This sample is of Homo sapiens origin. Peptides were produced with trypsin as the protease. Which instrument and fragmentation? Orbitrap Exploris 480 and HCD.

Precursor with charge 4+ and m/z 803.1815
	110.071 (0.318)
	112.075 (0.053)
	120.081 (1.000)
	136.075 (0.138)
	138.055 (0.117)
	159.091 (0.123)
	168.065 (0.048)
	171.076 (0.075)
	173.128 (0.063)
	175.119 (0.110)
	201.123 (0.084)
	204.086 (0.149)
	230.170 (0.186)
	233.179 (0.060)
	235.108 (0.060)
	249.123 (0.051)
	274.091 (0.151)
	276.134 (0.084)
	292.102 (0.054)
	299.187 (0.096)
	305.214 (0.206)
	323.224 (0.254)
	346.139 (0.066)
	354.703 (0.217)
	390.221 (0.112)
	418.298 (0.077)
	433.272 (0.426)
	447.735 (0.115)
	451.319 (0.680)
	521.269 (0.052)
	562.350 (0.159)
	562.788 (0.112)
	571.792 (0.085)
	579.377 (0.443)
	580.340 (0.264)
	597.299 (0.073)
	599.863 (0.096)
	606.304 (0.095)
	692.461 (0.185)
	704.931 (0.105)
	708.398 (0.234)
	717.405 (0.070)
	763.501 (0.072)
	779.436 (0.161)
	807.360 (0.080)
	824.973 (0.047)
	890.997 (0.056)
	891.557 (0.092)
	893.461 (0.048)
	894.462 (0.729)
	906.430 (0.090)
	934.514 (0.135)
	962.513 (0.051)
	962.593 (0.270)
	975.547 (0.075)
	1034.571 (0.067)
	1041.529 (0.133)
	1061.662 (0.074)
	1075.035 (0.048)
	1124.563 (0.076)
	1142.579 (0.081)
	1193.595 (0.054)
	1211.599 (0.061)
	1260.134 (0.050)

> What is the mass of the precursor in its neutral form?
Neutral mass = 4 × (m/z − 1.00728) = 3208.697 Da.

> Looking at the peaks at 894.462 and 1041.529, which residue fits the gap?
It works out to 147.067, which fits phenylalanine (F) (residue mass 147.068).

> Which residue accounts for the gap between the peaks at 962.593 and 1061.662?
The observed gap, 99.069, agrees with the residue mass of valine (V), 99.068.

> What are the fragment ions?
110.071: H immonium, 120.081: F immonium, 173.128: internal-SL-CO, 201.123: internal-SL, 249.123: internal-FT, 276.134: internal-FQ, 305.214: cleaved tag, 433.272: b1, 451.319: y1, 562.350: y2-NH3, 579.377: y2, 580.340: b2, 599.863: y8++, 692.461: y3, 704.931: y10++, 708.398: b3, 763.501: y4, 779.436: b4, 824.973: y12-NH3++, 890.997: y13++, 891.557: y5, 894.462: b5, 934.514: y14++, 962.593: y6, 1034.571: y16++, 1041.529: b6, 1061.662: y7, 1075.035: b16++, 1124.563: b17++, 1142.579: b7, 1211.599: b8-H2O

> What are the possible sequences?
[TMTpro]-QFQADFTSLSDQEPLHVAQALQK[TMTpro]
Confidence in the match: almost certain

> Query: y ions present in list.
y1, y2, y3, y4, y5, y6, y7, y8, y10, y13, y14 and y16.

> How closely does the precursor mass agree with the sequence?
Calculated m/z 803.1826 implies an error of -1.4 ppm.